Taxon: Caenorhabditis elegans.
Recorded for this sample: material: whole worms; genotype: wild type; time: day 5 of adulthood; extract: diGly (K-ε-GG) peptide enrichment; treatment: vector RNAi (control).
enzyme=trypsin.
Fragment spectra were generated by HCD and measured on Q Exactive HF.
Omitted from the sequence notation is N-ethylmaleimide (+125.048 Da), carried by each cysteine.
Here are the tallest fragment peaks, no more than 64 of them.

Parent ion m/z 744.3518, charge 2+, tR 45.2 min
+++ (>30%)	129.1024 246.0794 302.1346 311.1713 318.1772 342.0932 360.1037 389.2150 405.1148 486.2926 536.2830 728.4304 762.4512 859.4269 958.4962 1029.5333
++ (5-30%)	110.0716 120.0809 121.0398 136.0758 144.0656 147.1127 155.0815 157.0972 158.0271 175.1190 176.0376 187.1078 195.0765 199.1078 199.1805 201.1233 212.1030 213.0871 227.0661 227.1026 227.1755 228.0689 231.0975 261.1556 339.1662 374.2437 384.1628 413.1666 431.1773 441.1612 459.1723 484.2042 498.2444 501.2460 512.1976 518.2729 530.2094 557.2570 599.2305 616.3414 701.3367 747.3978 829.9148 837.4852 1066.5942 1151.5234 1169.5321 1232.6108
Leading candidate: EDDVAVNENIVDR
Estimated confidence: almost certain, 99%
Calculated mass: 1486.6900 Da; Precursor error: -0.6 ppm; Explained intensity: 30%; Backbone bonds with an ion: 7 of 12; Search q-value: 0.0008; Protein match: AO13 ankyrin (unc-44, Q17343); Taxon: Caenorhabditis elegans; Termini: one end was not made by the enzyme; Order not fixed by the main ion series: E1-D3, N7-E8, N9-I10, V11-D12
Fragment annotation: {"175.1190": "y1", "227.0661": "b2-H2O", "342.0932": "b3-H2O", "360.1037": "b3", "389.2150": "y3", "431.1773": "a4", "441.1612": "b4-H2O", "459.1723": "b4", "512.1976": "b5-H2O", "530.2094": "b5", "616.3414": "y5", "859.4269": "y7", "958.4962": "y8", "1029.5333": "y9"}